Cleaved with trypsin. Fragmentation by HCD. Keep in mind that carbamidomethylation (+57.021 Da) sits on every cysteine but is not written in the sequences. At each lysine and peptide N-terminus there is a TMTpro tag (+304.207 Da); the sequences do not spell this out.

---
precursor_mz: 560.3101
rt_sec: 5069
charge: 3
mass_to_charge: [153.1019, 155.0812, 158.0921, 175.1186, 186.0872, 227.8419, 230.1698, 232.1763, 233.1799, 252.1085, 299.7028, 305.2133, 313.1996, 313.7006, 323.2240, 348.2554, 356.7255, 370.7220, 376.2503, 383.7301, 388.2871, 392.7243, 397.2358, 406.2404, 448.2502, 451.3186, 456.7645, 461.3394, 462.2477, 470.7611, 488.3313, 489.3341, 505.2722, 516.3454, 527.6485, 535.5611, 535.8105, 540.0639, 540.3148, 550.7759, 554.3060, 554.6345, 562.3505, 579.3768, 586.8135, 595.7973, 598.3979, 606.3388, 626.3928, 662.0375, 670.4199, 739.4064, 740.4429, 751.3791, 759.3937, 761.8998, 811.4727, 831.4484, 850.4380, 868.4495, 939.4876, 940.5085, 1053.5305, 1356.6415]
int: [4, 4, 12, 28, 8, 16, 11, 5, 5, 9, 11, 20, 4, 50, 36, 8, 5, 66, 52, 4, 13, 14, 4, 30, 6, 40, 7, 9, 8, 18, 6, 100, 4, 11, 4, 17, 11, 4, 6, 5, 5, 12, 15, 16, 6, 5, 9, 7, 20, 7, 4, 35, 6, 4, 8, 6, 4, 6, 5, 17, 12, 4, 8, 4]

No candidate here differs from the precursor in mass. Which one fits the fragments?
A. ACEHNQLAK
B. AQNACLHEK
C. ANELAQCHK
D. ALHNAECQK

Answer: D, ALHNAECQK. Match counts for b and y ions: 2 for A, 2 for B, 2 for C and 17 for D.

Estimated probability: 99%
Interpreted peaks: y(1)+ +K 451.3186 | y(2)+ +Q 579.3768 | y(3)+ +C 739.4064 | y(4)+ +E 868.4495 | y(5)+ +A 939.4876 | y(6)+ +N 1053.5305 | y(7)++ +H 595.7973 | b(1)+ +A 376.2503 | b(2)+ +L 489.3341 | b(3)+ +H 626.3928 | b(3)++ 313.7006 | b(4)++ +N 370.7220 | b(5)+ +A 811.4727 | b(5)++ 406.2404 | b(6)+ +E 940.5085 | b(6)++ 470.7611 | b(7)++ +C 550.7759 | y(2)-NH3+ 562.3505 | y(4)-H2O+ 850.4380 | b(5)-H2O++ 397.2358 | b(6)-NH3++ 462.2477 | a(1)+ 348.2554 | a(2)+ 461.3394 | a(3)+ 598.3979 | precursor-H2O+++ 554.3060 | precursor-NH3+++ 554.6345 | internal NA-CO 158.0921 | internal NA 186.0872 | internal HN 252.1085 | tag ion 305.2133